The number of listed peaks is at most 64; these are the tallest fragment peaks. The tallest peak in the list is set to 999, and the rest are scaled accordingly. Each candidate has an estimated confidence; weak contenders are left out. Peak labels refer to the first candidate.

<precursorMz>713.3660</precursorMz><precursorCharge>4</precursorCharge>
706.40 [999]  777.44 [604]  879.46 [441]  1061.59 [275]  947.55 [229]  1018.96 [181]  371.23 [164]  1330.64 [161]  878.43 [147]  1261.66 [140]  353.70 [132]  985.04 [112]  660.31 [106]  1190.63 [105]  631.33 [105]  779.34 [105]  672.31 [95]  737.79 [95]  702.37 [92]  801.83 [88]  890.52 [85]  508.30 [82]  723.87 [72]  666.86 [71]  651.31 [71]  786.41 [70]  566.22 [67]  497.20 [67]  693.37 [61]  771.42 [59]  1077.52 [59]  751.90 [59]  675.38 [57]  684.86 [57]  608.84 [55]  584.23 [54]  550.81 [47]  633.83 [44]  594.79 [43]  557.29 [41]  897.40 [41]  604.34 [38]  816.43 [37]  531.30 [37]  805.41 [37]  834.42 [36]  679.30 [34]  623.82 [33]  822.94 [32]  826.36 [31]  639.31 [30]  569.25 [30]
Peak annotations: y4 508.30; y6 706.40; y6++ 353.70; y7 777.44; y8 890.52; y9 947.55; y10 1061.59; y10++ 531.30; y11 1190.63; y12 1261.66; y12++ 631.33; y13++ 666.86; y14++ 702.37; y15++ 751.90; y17++ 822.94; b12++ 639.31; y14-H2O++ 693.37; b5-H2O 497.20; b6-H2O 584.23; b8-H2O 826.36; b9-H2O 897.40; b13-H2O 1330.64
Matches:
1. EAADQSLEAYKAAVAAAENGLAPTHPVR - highly likely, 90%
Molecular formula: C123H196N36O42
Precursor error: +1.4 ppm
Backbone bonds with an ion: 13 of 27
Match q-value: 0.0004

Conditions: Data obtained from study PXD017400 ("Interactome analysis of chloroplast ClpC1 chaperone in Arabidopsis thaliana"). This sample is of Arabidopsis thaliana origin. Experimental condition: material: rosette leaf, StrepTactin affinity eluate. The digestion used trypsin. Spectra were acquired on Q Exactive.